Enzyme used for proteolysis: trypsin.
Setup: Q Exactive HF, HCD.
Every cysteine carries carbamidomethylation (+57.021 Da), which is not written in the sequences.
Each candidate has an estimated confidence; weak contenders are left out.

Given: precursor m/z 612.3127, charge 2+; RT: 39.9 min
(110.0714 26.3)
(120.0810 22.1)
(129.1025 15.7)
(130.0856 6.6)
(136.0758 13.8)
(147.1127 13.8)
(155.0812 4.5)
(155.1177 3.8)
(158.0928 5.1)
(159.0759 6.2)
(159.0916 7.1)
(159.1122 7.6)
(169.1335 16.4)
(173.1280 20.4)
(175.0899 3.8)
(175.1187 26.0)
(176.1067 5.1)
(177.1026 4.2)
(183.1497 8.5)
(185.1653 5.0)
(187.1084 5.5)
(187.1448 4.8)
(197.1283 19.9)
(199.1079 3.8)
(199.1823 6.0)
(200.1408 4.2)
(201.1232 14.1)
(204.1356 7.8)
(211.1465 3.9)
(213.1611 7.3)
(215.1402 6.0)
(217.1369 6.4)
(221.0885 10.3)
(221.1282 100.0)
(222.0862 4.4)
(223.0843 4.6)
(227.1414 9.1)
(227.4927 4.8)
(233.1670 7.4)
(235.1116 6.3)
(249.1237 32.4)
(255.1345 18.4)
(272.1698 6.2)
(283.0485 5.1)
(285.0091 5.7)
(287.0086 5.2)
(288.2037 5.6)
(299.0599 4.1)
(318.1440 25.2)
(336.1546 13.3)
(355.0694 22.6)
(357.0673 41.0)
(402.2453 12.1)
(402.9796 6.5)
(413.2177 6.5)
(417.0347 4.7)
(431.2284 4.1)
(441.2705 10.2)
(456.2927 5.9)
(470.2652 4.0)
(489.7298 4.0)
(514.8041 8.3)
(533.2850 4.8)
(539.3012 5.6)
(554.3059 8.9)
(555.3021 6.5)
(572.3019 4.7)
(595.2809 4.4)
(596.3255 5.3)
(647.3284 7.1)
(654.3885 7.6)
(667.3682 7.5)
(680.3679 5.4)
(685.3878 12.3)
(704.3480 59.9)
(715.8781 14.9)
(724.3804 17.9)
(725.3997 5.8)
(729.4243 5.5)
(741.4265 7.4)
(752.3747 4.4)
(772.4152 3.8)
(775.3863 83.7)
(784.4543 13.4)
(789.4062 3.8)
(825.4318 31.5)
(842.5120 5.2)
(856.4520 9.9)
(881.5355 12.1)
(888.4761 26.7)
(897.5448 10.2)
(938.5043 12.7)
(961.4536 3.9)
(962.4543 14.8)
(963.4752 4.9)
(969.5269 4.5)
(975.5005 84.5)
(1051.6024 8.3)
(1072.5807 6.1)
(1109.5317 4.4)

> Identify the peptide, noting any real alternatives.
1) TFSLAGNMNIR (99%)

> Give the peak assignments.
imm F = 120.0810, y1-17 = 158.0928, SL-28 internal = 173.1280, y1 = 175.1187, SL internal = 201.1232, a2 = 221.1282, b2 = 249.1237, y2 = 288.2037, b3-18 = 318.1440, b3 = 336.1546, y3 = 402.2453, b4-18 = 431.2284, y4 = 533.2850, y5 = 647.3284, y6 = 704.3480, y7 = 775.3863, y8 = 888.4761, y9 = 975.5005

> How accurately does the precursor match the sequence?
The error is -1.6 ppm, given a calculated m/z of 612.3137.